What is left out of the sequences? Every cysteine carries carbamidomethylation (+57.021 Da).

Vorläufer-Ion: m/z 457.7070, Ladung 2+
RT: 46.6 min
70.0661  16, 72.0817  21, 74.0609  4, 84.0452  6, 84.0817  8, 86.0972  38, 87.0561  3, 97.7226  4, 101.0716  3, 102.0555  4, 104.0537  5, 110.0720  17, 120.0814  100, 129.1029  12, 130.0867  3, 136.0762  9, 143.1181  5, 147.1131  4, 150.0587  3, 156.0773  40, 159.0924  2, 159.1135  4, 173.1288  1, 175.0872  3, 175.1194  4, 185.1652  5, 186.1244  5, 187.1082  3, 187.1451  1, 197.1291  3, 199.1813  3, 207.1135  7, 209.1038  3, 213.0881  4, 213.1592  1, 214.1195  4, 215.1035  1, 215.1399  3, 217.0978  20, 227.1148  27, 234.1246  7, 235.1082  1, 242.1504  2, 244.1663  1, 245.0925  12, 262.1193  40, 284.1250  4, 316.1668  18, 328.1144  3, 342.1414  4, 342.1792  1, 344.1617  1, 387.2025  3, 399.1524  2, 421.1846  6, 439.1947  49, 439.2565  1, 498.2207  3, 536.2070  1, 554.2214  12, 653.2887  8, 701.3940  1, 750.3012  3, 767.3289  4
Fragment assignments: {"immonium P": 70.0661, "immonium V": 72.0817, "immonium N": 87.0561, "immonium H": 110.0720, "immonium F": 120.0814, "y(1)": 156.0773, "int NV-CO": 186.1244, "int VD-CO": 187.1082, "y(2)-H2O": 209.1038, "int DP": 213.0881, "int NV": 214.1195, "int VD": 215.1035, "y(2)": 227.1148, "a(2)": 234.1246, "b(2)-NH3": 245.0925, "b(2)": 262.1193, "int PDA": 284.1250, "int DPD": 328.1144, "y(3)": 342.1414, "b(3)-NH3": 344.1617, "int DPDA": 399.1524, "y(4)-H2O": 421.1846, "y(4)": 439.1947, "y(5)-H2O": 536.2070, "y(5)": 554.2214, "y(6)": 653.2887, "y(7)-NH3": 750.3012, "y(7)": 767.3289}
What it could be:
#1 FNVDPDAH	0.99
Chemical formula: C40H55N11O14
Mass error: +7.0 ppm
Organism: Nematostella vectensis
Measured neutral mass: 913.399 Da
Stretches of unproven order: none

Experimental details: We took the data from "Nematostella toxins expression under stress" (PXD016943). Origin (species): Nematostella vectensis. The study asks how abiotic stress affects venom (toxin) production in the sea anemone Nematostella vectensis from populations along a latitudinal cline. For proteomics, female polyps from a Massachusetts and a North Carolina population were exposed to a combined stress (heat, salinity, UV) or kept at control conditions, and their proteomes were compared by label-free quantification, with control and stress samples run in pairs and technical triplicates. Conditions of this sample: material: whole polyps (3 females pooled); strain: North Carolina population; treatment: control (20 °C, normal conditions). Digestion was done with trypsin. Fragmentation by HCD; spectra measured on Q Exactive.